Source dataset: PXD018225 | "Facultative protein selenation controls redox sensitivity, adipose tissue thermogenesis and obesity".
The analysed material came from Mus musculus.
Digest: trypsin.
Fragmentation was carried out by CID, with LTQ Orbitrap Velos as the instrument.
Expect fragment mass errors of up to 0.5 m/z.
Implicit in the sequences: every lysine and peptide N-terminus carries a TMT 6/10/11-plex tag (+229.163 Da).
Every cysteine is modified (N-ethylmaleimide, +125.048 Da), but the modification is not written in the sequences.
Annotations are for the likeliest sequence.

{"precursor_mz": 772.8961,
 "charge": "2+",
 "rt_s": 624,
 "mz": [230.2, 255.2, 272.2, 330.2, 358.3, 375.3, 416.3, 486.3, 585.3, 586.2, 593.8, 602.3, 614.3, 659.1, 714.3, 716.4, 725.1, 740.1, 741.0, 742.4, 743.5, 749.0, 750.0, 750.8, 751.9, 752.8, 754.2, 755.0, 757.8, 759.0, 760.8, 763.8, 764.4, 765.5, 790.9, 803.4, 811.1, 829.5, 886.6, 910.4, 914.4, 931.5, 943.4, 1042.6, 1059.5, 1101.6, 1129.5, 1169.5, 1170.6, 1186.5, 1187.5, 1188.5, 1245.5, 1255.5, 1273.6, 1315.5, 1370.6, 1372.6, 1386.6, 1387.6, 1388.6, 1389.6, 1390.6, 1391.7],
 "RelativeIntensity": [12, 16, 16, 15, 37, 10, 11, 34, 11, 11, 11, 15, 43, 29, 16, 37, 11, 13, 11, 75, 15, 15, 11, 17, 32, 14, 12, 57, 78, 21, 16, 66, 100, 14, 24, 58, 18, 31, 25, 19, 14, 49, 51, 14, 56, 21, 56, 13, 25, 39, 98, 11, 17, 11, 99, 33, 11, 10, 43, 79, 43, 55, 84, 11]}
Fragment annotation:
272.2 y2
416.3 y4
602.3 y5
716.4 y7
803.4 y8
931.5 y9
1059.5 y10
1187.5 y11
358.3 b1
486.3 b2
614.3 b3
742.4 b4
829.5 b5
886.6 b6
943.4 b7
1129.5 b8
1186.5 b9
1273.6 b10
1370.6 b11
255.2 y2-NH3
914.4 y9-NH3
1042.6 y10-NH3
1170.6 y11-NH3
1255.5 b10-H2O
330.2 a1
1101.6 a8
585.3 y5-NH3 or y11-H2O^2
1169.5 b9-NH3 or y11-H2O
763.8 precursor-H2O^2
743.5 b4 iso1
1188.5 y11 iso1
Candidate: QQQQSGGWGSPR
ID confidence: 0.99
Molecular formula: C62[13C]4H102N21[15N]O21
Cleavages seen: 11 of 11
Neutral mass: 1543.778 Da